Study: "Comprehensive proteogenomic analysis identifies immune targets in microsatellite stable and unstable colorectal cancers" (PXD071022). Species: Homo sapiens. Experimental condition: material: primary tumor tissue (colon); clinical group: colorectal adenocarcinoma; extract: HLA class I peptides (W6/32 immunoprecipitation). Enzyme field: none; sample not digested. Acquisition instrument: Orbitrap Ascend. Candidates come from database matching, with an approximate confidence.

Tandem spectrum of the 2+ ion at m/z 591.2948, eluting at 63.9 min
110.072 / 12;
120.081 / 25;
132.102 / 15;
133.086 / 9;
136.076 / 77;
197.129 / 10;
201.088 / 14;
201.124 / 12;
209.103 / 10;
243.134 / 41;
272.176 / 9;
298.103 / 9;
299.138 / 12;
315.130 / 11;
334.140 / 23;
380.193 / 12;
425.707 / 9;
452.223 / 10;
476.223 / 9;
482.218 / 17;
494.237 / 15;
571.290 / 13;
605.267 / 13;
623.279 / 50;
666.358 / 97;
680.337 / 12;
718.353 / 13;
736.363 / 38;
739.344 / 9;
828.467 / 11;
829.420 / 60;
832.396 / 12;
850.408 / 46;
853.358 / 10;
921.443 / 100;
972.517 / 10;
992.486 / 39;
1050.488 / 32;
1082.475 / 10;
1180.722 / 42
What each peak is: 110.072 = imm. H, 132.102 = y1, 201.088 = int(AE), 243.134 = y2-18, 315.130 = int(NAE), 380.193 = b3, 425.707 = b7^2+, 452.223 = b8-18^2+, 476.223 = b4-18, 494.237 = b4, 605.267 = b5-18, 623.279 = b5, 718.353 = b6-18, 736.363 = b6, 832.396 = b7-18, 850.408 = b7, 921.443 = b8, 1050.488 = b9
Likeliest peptide: EHINEINAEL
Confidence: almost certain
Other candidates: none in contention
Mods: none
Elemental formula: C50H80N14O19
Share of listed intensity explained: 46%
Cleavages seen: 7 of 9
From protein: DNA polymerase epsilon catalytic subunit A (POLE, Q07864)
Residues: 1409-1418
Taxon: Homo sapiens
Observed mass: 1180.575 Da
Stretches of unproven order: E1-I3